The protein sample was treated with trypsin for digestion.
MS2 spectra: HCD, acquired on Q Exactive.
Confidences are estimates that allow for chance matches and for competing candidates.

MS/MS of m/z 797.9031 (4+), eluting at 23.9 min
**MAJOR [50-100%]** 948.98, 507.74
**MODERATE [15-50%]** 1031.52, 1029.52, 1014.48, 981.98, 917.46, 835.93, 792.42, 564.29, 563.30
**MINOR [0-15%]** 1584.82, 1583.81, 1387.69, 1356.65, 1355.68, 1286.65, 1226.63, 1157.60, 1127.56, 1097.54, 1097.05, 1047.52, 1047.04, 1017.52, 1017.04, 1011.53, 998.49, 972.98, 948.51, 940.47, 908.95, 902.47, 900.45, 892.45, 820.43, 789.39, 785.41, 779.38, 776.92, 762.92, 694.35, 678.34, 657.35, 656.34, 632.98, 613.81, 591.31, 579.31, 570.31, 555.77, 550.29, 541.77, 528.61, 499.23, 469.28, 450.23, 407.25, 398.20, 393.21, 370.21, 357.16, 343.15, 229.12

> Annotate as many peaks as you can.
int(DL): 229.12
b6^2: 393.21
b3: 407.25
b7^2: 450.23
b8-NH3^2: 499.23
b8^2: 507.74
y14^3: 528.61
b9-NH3^2: 555.77
y5: 563.30
b9^2: 564.29
b4: 570.31
y10^2: 579.31
b10^2: 613.81
b5: 657.35
y12^2: 694.35
y7: 779.38
b6: 785.41
y14^2: 792.42
y15^2: 835.93
y8: 892.45
y16-NH3^2: 908.95
y16^2: 917.46
y17-H2O^2: 972.98
y17^2: 981.98
b8: 1014.48
y9: 1029.52
y18^2: 1031.52
b9: 1127.56
y10: 1157.60
b10: 1226.63
y11: 1286.65
b11: 1355.68
y12: 1387.69
y14: 1583.81
y14+i: 1584.82

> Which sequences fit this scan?
RIHYSQNDLVEYSPVTEKHLTDGMTVR
Confidence: 99%

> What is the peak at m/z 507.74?
Ion b8^2 is the peak at m/z 507.74: the first 8 residues (RIHYSQND), charge 2+.

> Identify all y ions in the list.
y5, y7, y8, y9, y10, y11, y12, y14, y15, y16, y17 and y18.

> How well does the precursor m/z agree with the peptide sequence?
A theoretical m/z of 797.9003 puts the error at +3.5 ppm.

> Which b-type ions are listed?
b3, b4, b5, b6, b7, b8, b9, b10 and b11.